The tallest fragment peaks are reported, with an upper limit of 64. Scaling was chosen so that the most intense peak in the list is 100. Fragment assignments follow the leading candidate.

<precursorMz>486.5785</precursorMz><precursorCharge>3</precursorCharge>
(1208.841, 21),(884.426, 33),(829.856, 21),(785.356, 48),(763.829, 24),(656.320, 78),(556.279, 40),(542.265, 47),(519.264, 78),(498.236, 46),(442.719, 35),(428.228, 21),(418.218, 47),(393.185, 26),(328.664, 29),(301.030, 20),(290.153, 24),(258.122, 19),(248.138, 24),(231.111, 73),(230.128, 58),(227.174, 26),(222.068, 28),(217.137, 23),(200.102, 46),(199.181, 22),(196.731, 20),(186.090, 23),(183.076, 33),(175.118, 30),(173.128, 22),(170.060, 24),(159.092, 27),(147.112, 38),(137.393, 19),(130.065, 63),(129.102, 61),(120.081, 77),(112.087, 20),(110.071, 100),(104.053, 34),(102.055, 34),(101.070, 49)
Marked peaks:
imm. H: 110.071
y4: 519.264
y5: 656.320
imm. F: 120.081
a1: 101.070
y6: 785.356
y9^2: 542.265
y3: 418.218
y8-NH3^2: 498.236
int(AQ): 200.102
b5-H2O: 556.279
y7^2: 442.719
imm. E: 102.055
y7: 884.426
y1: 175.118
y5^2: 328.664
imm. W: 159.092
y6^2: 393.185
a2: 248.138
b4-H2O: 428.228
imm. R-NH3: 112.087
b2-H2O: 258.122
Ranking:
  QFVAQVEHTWGR: confident, 99%
Modifications: none | Formula: C66H96N20O18 | Error: -5.1 ppm | Explained intensity: 59% | Backbone bonds with an ion: 7 of 11 | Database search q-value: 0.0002 | Protein match: 3-oxoacyl-(Acyl-carrier-protein) reductase (fabG, A0A0K2GHN6) | Precursor neutral mass: 1456.714 Da | Residues the ladder does not order: Q1-V3, A4-Q5, W10-G11

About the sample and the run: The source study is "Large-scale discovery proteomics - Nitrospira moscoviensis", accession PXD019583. Species sampled: Nitrospira moscoviensis. The protein sample was treated with trypsin for digestion. Instrument for these spectra: Q Exactive.